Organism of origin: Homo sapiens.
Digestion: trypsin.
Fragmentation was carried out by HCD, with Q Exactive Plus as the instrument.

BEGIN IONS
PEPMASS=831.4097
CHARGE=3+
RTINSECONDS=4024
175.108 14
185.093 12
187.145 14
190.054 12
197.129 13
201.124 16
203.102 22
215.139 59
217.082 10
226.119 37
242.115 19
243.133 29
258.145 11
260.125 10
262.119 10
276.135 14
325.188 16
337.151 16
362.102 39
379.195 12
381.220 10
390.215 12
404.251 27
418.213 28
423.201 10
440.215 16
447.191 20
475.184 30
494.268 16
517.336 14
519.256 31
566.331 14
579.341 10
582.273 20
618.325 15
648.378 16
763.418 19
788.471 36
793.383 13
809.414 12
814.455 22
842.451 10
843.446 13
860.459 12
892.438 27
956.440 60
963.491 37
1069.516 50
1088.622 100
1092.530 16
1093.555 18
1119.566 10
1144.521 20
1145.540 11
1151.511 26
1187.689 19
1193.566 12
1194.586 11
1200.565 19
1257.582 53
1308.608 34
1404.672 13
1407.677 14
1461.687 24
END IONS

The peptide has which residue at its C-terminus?
Lysine, i.e. K.

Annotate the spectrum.
404.25 -> y4+ | 517.34 -> y5+ | 648.38 -> y6+ | 892.44 -> y8+ | 963.49 -> y9+ | 1092.53 -> y10+ | 1193.57 -> y11+ | 1308.61 -> y12+ | 1407.68 -> y13+ | 243.13 -> b2+ | 860.46 -> b6+ | 566.33 -> b4-H2O+ | 842.45 -> b6-H2O+ | 215.14 -> a2+ | 258.15 -> internal SAV | 325.19 -> internal PQV | 440.22 -> internal PQVD | 447.19 -> internal DMIS | 519.26 -> internal K[GG]FE | 618.33 -> internal VK[GG]FE

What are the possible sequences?
EIVK[GG]FEPQVDTEAEDMISAVK [0.99]

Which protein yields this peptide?
Tyrosine-protein kinase BAZ1B (BAZ1B, Q9UIG0), residues 823 to 843.